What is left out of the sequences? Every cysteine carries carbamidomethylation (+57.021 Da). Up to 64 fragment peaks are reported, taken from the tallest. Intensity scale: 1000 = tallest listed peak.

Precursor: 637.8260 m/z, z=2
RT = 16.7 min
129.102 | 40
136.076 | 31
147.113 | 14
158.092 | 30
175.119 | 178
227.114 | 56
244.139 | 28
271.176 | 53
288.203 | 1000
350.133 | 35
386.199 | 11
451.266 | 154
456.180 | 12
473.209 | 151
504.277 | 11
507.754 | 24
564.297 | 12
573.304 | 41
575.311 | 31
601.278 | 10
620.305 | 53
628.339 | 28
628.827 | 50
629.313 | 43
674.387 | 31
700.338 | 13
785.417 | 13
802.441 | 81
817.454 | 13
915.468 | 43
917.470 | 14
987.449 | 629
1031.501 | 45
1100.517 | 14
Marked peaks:
* 175.119 = y1 +R
* 288.203 = y2 +L
* 504.277 = y4 +TD
* 575.311 = y5 +A
* 674.387 = y6 +V
* 802.441 = y7 +Q
* 917.470 = y8 +D
* 1031.501 = y9 +N
* 244.139 = b2 +SR
* 473.209 = b4 +ND
* 700.338 = b6 +QV
* 987.449 = b9 +ATD
* 1100.517 = b10 +L
* 158.092 = y1-NH3
* 271.176 = y2-NH3
* 386.199 = y3-NH3
* 785.417 = y7-NH3
* 227.114 = b2-NH3
* 456.180 = b4-NH3
* 628.827 = parent-H2O++
* 629.313 = parent-NH3++
Top hit: SRNDQVATDLR (confidence 0.99)
Chemical formula: C50H87N19O20
Monoisotopic mass: 1273.6375 Da
Bond coverage: 8 of 10
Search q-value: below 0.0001
Precursor neutral mass: 1273.637 Da
Order taken from the database: S1-R2, T8-D9

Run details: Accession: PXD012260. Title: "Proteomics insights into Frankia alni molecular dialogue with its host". The biological source of the sample is Frankia alni ACN14a. The sample: strain: ACN14a. The digestion used trypsin. Note that the instrument was Q Exactive.